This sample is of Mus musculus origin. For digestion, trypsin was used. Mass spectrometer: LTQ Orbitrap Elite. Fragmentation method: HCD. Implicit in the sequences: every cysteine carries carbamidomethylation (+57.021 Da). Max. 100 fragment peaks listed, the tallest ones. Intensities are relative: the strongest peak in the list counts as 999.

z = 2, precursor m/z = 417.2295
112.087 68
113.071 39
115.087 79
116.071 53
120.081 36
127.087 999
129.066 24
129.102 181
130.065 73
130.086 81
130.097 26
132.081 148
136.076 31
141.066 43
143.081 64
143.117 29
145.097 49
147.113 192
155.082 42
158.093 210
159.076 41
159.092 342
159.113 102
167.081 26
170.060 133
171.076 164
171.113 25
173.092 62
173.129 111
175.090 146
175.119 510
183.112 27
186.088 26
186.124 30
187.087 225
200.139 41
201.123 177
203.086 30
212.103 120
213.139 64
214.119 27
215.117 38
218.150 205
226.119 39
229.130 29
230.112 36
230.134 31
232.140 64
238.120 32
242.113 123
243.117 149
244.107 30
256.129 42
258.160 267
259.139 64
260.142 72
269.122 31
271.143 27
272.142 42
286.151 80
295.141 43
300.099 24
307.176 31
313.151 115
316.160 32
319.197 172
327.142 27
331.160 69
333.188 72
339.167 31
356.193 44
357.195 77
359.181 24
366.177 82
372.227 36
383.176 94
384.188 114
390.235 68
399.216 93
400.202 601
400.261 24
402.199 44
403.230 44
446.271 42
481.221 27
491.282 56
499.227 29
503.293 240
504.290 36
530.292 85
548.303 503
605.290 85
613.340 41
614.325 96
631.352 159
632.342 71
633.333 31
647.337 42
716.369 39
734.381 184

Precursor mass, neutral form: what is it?
The value is 832.444 Da, the product of (m/z − 1.00728) and 2.

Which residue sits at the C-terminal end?
Lysine, i.e. K.

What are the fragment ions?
{"y1-H2O+": 129.10, "y1-NH3+": 130.09, "y1+": 147.11, "imm(W)": 159.09, "y2-H2O+": 200.14, "y2-NH3+": 201.12, "internal GTA-H2O": 212.10, "y2+": 218.15, "internal GTA": 230.11, "a2+": 258.16, "b2+": 286.15, "y3+": 319.20, "internal GTAT": 331.16, "y7-NH3++": 359.18, "y4-H2O+": 372.23, "y4+": 390.24, "y5+": 491.28, "y6-H2O+": 530.29, "y6+": 548.30, "y7-H2O+": 716.37, "y7+": 734.38}

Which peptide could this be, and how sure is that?
VWGTATAK
Certainty: 99%
Not ruled out: none close
Another precursor seems to contribute: AMQGLTGR, charge 2, m/z 417.22; its peaks: y1+ 175.12, b2+ 203.09, y2+ 232.14, y3+ 333.19, y4+ 446.27, y5+ 503.29, y6+ 631.35